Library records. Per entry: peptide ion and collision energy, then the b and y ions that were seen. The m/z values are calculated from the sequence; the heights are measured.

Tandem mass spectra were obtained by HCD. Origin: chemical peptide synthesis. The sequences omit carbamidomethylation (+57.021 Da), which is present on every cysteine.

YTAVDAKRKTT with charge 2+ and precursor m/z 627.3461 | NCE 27
(819.468 100) y7
(495.291 73) y9²⁺
(517.293 59) b9²⁺
(545.814 57) y10²⁺
(704.441 54) y6
(567.817 46) b10²⁺
(435.224 36) b4
(918.537 32) y8
(265.118 31) b2

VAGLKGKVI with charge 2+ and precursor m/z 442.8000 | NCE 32
(393.266 100) y8²⁺
(714.487 60) y7
(357.747 51) y7²⁺
(544.382 46) y5
(654.430 45) b7
(785.524 44) y8
(171.113 43) b2
(228.134 36) b3
(132.102 34) y1
(416.287 31) y4
(231.170 19) y2
(753.498 14) b8
(377.253 10) b8²⁺
(657.466 10) y6
(341.218 9) b4
(327.719 9) b7²⁺
(359.265 7) y3
(329.237 7) y6²⁺
(526.335 7) b6
(272.694 5) y5²⁺
(469.313 5) b5

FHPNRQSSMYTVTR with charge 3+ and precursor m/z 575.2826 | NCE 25
(720.357 100) y12²⁺
(285.135 28) b2
(788.886 1) y13²⁺
(639.346 1) y5
(175.119 1) y1
(476.283 1) y4
(543.251 1) b9²⁺
(624.783 1) b10²⁺
(671.830 1) y11²⁺
(477.731 1) b8²⁺
(770.387 1) y6
(434.215 1) b7²⁺
(857.419 1) y7
(780.390 1) b6
(614.809 1) y10²⁺
(390.699 1) b6²⁺
(652.331 1) b5
(326.669 1) b5²⁺

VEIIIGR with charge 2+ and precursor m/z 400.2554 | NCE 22
(571.393 100) y5
(229.118 61) b2
(458.309 42) y4
(345.224 22) y3
(700.435 20) y6
(342.202 11) b3
(232.140 7) y2
(286.200 6) y5²⁺
(455.286 3) b4
(229.658 1) y4²⁺
(175.119 1) y1
(350.721 1) y6²⁺
(568.370 1) b5

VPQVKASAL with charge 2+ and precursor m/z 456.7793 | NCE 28
(407.245 100) y8²⁺
(710.420 53) b7
(132.102 28) y1
(716.430 11) y7
(588.372 10) y6
(813.483 7) y8
(197.128 5) b2
(325.187 4) b3
(489.303 4) y5
(203.139 4) y2

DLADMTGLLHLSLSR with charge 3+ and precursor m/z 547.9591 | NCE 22
(707.380 100) y13²⁺
(671.861 38) y12²⁺
(229.118 22) b2
(614.348 14) y11²⁺
(548.827 13) y10²⁺
(498.303 6) y9²⁺
(300.155 5) b3
(415.182 3) b4
(712.410 3) y6
(462.267 2) y4
(825.494 1) y7
(575.351 1) y5
(413.251 1) y7²⁺
(546.223 1) b5
(356.709 1) y6²⁺
(469.793 1) y8²⁺
(995.600 1) y9
(262.151 1) y2
(375.235 1) y3
(647.271 1) b6

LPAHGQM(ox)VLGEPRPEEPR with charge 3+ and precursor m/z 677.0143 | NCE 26
(879.436 100) b16²⁺
(272.172 97) y2
(440.735 57) y7²⁺
(805.901 44) y14²⁺
(909.949 20) y16²⁺
(1149.572 18) b11
(874.431 14) y15²⁺
(419.240 11) b4
(814.914 8) b15²⁺
(211.144 7) b2
(777.391 7) y13²⁺
(401.214 5) y3
(627.310 5) y5
(282.181 5) b3
(958.476 4) y17²⁺
(175.119 3) y1
(713.361 2) y12²⁺
(533.767 2) y9²⁺